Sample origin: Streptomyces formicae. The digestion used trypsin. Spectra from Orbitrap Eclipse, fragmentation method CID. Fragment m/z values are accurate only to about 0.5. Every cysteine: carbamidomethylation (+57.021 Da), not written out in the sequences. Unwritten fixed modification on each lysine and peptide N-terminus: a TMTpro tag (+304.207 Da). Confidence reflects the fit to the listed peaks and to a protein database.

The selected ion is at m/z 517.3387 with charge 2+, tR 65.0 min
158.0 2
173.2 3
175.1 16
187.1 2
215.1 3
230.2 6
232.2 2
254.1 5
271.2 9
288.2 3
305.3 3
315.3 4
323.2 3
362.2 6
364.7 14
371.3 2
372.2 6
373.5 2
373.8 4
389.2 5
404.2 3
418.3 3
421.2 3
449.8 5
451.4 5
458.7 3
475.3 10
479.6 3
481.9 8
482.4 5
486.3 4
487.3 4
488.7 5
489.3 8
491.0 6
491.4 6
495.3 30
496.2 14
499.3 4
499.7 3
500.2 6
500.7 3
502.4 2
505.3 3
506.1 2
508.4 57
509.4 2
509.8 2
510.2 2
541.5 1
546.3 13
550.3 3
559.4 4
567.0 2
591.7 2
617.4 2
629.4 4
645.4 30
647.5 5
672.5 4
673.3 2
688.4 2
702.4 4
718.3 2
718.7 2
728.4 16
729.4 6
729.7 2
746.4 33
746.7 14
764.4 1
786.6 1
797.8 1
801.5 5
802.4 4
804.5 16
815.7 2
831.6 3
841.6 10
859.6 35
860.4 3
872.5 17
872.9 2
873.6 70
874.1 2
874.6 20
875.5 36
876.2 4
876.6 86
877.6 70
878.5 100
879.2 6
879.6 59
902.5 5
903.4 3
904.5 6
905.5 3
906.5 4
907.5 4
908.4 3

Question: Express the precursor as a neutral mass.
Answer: Computed: 1032.663 Da. Method: (m/z − 1.00728) × 2.

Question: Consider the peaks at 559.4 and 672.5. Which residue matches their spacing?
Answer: Between the peaks lies a gap of 113.1, matching leucine or isoleucine (L/I), for which the residue mass is 113.1.

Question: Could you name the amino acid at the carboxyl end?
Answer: Arginine (R).

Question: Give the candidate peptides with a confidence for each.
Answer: GLAVTLR
Match probability: 0.90
Lower-ranked matches: GIAVTLR - 0.10

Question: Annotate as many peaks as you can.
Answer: y1+ (175.1) | y2-NH3+ or y5-H2O++ (271.2) | y2+ (288.2) | b1+ (362.2) | y3+ (389.2) | b2+ (475.3) | precursor-H2O++ (508.4) | b3+ (546.3) | y5+ (559.4) | b4+ (645.4) | y6+ (672.5) | y6+ 13C (673.3) | b5-H2O+ (728.4) | b5-H2O+ 13C (729.4) | b5+ (746.4) | b6-H2O+ (841.6) | b6+ (859.6) | b6+ 13C (860.4)